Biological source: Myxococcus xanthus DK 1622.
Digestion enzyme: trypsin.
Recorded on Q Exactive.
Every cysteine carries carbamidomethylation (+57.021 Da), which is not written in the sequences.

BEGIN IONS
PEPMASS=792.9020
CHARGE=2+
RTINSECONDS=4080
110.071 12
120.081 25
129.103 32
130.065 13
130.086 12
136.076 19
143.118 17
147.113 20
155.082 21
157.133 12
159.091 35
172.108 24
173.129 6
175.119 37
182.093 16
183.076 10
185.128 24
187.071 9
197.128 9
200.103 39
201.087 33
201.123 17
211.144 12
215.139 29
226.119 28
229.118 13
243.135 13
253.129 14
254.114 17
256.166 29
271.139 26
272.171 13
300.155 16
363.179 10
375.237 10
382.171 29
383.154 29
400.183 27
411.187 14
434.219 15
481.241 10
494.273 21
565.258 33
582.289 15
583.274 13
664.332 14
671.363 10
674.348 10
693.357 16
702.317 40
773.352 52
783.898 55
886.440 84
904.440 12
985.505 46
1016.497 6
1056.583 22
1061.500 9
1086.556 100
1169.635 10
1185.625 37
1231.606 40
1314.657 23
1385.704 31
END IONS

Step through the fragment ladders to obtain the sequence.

The precursor has m/z 792.9020 and charge 2+, which gives a neutral mass of 1583.789 Da.

y series, C-terminal residue first, counted from water plus a proton (19.018):
y1 175.119: +156.101 = R
y3 363.179: +188.060 = a mass that would fit G + M, or S + T
y4 434.219: +71.040 = A
y5 565.258: +131.039 = M
y6 702.317: +137.059 = H
y7 773.352: +71.035 = A
y8 886.440: +113.088 = L/I
y9 985.505: +99.065 = V
y10 1086.556: +101.051 = T
y11 1185.625: +99.069 = V
y12 1314.657: +129.032 = E
y13 1385.704: +71.047 = A
From the final y ion to the whole peptide (MH+): 199.09 = a mass that would fit A + Q

From the N-terminus, the b series, with one proton (1.007) as its origin:
b2 200.103: +199.096 = a mass that would fit A + Q
b3 271.139: +71.036 = A
b4 400.183: +129.044 = E

That gives <gap 199.096>AEVTVLAHMA<gap 188.060>R; these steps do not settle the rest. Any L could be I.

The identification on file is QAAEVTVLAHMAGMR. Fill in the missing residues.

QA accounts for the 199.096 gap (calc. 199.096).
GM accounts for the 188.060 gap (calc. 188.062).
Its calculated mass is 1583.791 Da, and the precursor gives 1583.789.

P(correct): 99%
Peak assignments: H immonium at 110.071; int. LA-CO at 157.133; a2+ at 172.108; int. VT-CO at 173.129; y1+ at 175.119; b2-H2O+ at 182.093; b2-NH3+ at 183.076; int. LA at 185.128; b2+ at 200.103; int. AE at 201.087; int. VT at 201.123; int. EV at 229.118; b3-H2O+ at 253.129; b3-NH3+ at 254.114; b3+ at 271.139; int. AEV at 300.155; y3+ at 363.179; b4-H2O+ at 382.171; b4-NH3+ at 383.154; b4+ at 400.183; y4+ at 434.219; b5-H2O+ at 481.241; y5+ at 565.258; b6-H2O+ at 582.289; b6-NH3+ at 583.274; y13++ at 693.357; y6+ at 702.317; y7+ at 773.352; parent-H2O++ at 783.898; y8+ at 886.440; y9+ at 985.505; y10+ at 1086.556; y11+ at 1185.625; y12+ at 1314.657; y13+ at 1385.704